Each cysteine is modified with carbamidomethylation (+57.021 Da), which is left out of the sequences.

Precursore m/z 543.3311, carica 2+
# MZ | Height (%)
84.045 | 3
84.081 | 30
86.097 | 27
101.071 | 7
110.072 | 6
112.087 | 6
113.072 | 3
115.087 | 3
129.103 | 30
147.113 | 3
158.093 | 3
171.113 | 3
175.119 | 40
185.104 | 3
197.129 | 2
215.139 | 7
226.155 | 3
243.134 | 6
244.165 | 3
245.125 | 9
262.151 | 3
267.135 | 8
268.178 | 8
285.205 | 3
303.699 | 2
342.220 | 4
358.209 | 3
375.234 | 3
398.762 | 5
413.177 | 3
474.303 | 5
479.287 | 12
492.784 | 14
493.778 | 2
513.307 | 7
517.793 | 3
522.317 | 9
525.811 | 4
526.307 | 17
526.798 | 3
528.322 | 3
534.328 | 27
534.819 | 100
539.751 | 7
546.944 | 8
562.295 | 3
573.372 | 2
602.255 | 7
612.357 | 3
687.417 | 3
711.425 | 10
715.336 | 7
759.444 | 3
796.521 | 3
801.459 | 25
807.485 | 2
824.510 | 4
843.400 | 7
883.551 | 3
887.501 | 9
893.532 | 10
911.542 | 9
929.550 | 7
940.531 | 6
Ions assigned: 175.12 y(1) +R, 262.15 y(2) +S, 375.23 y(3) +L, 474.30 y(4) +V, 573.37 y(5) +V, 687.42 y(6) +N, 801.46 y(7) +N, 479.29 y(8) 2+ +R, 285.21 b(2) +KR, 612.36 b(5) +NNV, 711.43 b(6) +V, 824.51 b(7) +L, 911.54 b(8) +S, 158.09 y(1)-NH3, 245.13 y(2)-NH3, 358.21 y(3)-NH3, 940.53 y(8)-NH3, 268.18 b(2)-NH3, 807.49 b(7)-NH3, 893.53 b(8)-H2O, 796.52 a(7), 883.55 a(8), 534.33 precursor-H2O 2+, 534.82 precursor-NH3 2+, 84.08 imm(K-NH3), 86.10 imm(L/I), 112.09 imm(R-NH3)
Proposed sequence: KRNNVVLSR (0.99)
Monoisotopic mass: 1084.6465 Da
Mass error: +1.0 ppm
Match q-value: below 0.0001
Precursor neutral mass: 1084.648 Da
Residues the ladder does not order: none

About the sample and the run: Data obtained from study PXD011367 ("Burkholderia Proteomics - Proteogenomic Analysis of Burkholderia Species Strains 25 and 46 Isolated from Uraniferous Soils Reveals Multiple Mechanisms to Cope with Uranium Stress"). The sample analysed here came from Burkholderia sp. H5.7(2011). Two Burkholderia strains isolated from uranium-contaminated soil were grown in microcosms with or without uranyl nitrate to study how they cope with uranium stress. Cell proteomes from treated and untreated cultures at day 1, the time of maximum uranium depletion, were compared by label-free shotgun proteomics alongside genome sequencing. Sample details: strain: SRS-46; genome: SAMN08567954; material: cells; treatment: untreated (no uranium); dose: 0 µM uranium; time: 1 day; medium: 4 M medium with 0.04% yeast extract. The enzyme used for digestion was trypsin. The experiment used Q Exactive as its mass spectrometer.